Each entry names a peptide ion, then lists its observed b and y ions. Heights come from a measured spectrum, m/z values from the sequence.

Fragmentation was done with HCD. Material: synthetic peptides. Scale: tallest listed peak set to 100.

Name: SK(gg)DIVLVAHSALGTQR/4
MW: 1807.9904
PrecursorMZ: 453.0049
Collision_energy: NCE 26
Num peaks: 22
175.119 2 y(1)+
223.106 2 b(3)++
279.648 2 b(4)++
303.178 5 y(2)+
330.177 6 b(2)+
404.225 4 y(3)+
435.233 35 y(8)++
445.204 16 b(3)+
461.247 22 y(4)+
470.752 28 y(9)++
520.286 50 y(10)++
558.288 53 b(4)+
574.331 9 y(5)+
576.828 100 y(11)++
618.341 8 b(11)++
626.362 30 y(12)++
645.368 9 y(6)+
657.357 30 b(5)+
732.400 23 y(7)+
770.441 5 b(6)+
869.459 5 y(8)+
940.496 6 y(9)+

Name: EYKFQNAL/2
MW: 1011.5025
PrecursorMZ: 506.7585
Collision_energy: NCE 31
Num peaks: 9
132.102 100 y(1)+
203.139 52 y(2)+
405.693 8 b(6)++
568.277 7 b(4)+
696.335 11 b(5)+
720.404 37 y(6)+
810.378 13 b(6)+
881.415 15 b(7)+
883.467 7 y(7)+

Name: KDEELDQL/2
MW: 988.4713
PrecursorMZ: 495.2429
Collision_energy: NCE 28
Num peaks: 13
132.102 71 y(1)+
244.129 17 b(2)+
260.160 17 y(2)+
308.153 4 b(5)++
365.666 17 b(6)++
373.172 14 b(3)+
375.187 10 y(3)+
429.696 3 b(7)++
488.271 1 y(4)+
502.214 45 b(4)+
615.298 76 b(5)+
730.325 100 b(6)+
858.384 54 b(7)+

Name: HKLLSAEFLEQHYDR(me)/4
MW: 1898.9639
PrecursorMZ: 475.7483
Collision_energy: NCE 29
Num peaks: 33
189.135 22 y(1)+
190.126 1 b(3)++
246.668 7 b(4)++
266.161 11 b(2)+
290.184 5 b(5)++
302.646 20 y(4)++
304.162 14 y(2)+
325.703 12 b(6)++
366.675 11 y(5)++
374.517 7 y(8)+++
379.245 15 b(3)+
390.224 13 b(7)++
431.196 32 y(6)++
463.758 11 b(8)++
467.225 52 y(3)+
487.738 76 y(7)++
492.329 12 b(4)+
520.300 5 b(9)++
561.272 100 y(8)++
579.361 7 b(5)+
584.822 1 b(10)++
588.309 1 y(14)+++
604.284 52 y(4)+
625.794 45 y(9)++
650.398 10 b(6)+
661.312 28 y(10)++
704.828 14 y(11)++
732.342 29 y(5)+
779.441 11 b(7)+
861.385 34 y(6)+
926.509 5 b(8)+
974.469 13 y(7)+
1121.537 5 y(8)+

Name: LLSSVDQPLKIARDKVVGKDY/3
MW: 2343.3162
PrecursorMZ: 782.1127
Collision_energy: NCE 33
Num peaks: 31
182.081 11 y(1)+
227.175 56 b(2)+
297.108 9 y(2)+
314.207 10 b(3)+
401.239 4 b(4)+
425.203 10 y(3)+
482.225 31 y(4)+
581.293 18 y(5)+
632.356 3 y(11)++
633.377 3 b(12)++
680.361 6 y(6)+
696.404 5 y(12)++
711.427 7 b(13)++
752.946 2 y(13)++
801.472 50 y(14)++
808.456 10 y(7)+
832.988 6 b(15)++
865.502 23 y(15)++
882.523 4 b(16)++
923.015 37 y(16)++
932.057 2 b(17)++
972.549 12 y(17)++
1016.065 22 y(18)++
1024.615 2 b(19)++
1059.581 100 y(19)++
1079.584 2 y(9)+
1116.123 10 y(20)++
1150.621 10 y(10)+
1263.706 12 y(11)+
1391.801 7 y(12)+
1601.937 14 y(14)+

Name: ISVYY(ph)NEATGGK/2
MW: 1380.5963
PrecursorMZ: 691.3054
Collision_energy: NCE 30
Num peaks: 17
147.113 4 y(1)+
201.123 25 b(2)+
204.134 4 y(2)+
261.156 12 y(3)+
300.192 5 b(3)+
362.203 17 y(4)+
433.241 16 y(5)+
541.713 65 y(9)++
562.283 9 y(6)+
591.247 27 y(10)++
634.763 3 y(11)++
676.326 24 y(7)+
706.285 1 b(5)+
919.356 59 y(8)+
1082.419 100 y(9)+
1181.487 26 y(10)+
1268.520 32 y(11)+

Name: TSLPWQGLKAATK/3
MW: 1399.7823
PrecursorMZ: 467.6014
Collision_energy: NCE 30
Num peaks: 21
147.113 5 y(1)+
189.087 20 b(2)+
259.668 4 y(5)++
302.171 3 b(3)+
316.211 2 y(6)++
344.721 1 y(7)++
399.224 2 b(4)+
408.751 1 y(8)++
501.790 8 y(9)++
518.330 24 y(5)+
541.803 11 b(10)++
550.317 100 y(10)++
585.303 2 b(5)+
606.859 23 y(11)++
631.414 5 y(6)+
650.375 4 y(12)++
688.435 38 y(7)+
770.383 3 b(7)+
816.494 20 y(8)+
1002.573 11 y(9)+
1099.626 3 y(10)+

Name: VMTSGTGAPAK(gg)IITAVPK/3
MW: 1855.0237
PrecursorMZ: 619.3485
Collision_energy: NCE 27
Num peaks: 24
147.113 10 y(1)+
231.116 36 b(2)+
244.166 75 y(2)+
332.164 10 b(3)+
343.234 7 y(3)+
414.271 6 y(4)+
476.217 3 b(5)+
492.316 8 y(8)++
515.319 20 y(5)+
576.361 63 y(10)++
628.403 27 y(6)+
640.390 7 y(12)++
690.914 6 y(13)++
705.324 6 b(8)+
719.425 23 y(14)++
741.487 24 y(7)+
762.941 26 y(15)++
813.465 100 y(16)++
878.985 20 y(17)++
983.625 8 y(8)+
1054.662 4 y(9)+
1151.715 55 y(10)+
1222.752 4 y(11)+
1279.773 6 y(12)+

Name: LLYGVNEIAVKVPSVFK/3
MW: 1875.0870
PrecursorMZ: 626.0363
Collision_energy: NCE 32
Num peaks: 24
147.113 13 y(1)+
227.175 61 b(2)+
294.181 28 y(2)+
390.239 2 b(3)+
393.250 4 y(3)+
447.260 2 b(4)+
480.282 3 y(4)+
487.805 4 y(9)++
544.347 8 y(10)++
577.334 65 y(5)+
608.869 6 y(11)++
665.890 33 y(12)++
676.403 23 y(6)+
715.424 15 y(13)++
743.935 59 y(14)++
789.414 1 b(7)+
804.498 30 y(7)+
825.467 100 y(15)++
882.009 11 y(16)++
903.566 23 y(8)+
974.603 49 y(9)+
1087.687 18 y(10)+
1216.730 7 y(11)+
1330.773 5 y(12)+

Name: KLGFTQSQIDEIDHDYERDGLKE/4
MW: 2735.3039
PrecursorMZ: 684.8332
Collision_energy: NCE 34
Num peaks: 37
148.060 83 y(1)+
242.186 31 b(2)+
274.166 6 b(5)++
276.155 71 y(2)+
299.208 14 b(3)+
338.195 14 b(6)++
381.711 31 b(7)++
421.198 9 y(10)+++
445.740 9 b(8)++
446.276 54 b(4)+
459.541 6 y(11)+++
497.235 9 y(12)+++
505.251 11 y(8)++
540.250 6 y(13)+++
547.324 37 b(5)+
561.288 6 y(5)+
562.765 6 y(9)++
578.592 11 y(14)+++
616.287 11 y(15)+++
631.294 74 y(10)++
675.382 43 b(6)+
688.807 43 y(11)++
717.389 14 y(6)+
745.350 34 y(12)++
762.414 29 b(7)+
809.871 31 y(13)++
846.432 9 y(7)+
863.758 3 b(22)+++
864.415 9 b(15)++
867.384 100 y(14)++
890.473 37 b(8)+
923.926 54 y(15)++
987.956 6 y(16)++
1003.557 3 b(9)+
1009.495 20 y(8)+
1031.472 23 y(17)++
1124.522 9 y(9)+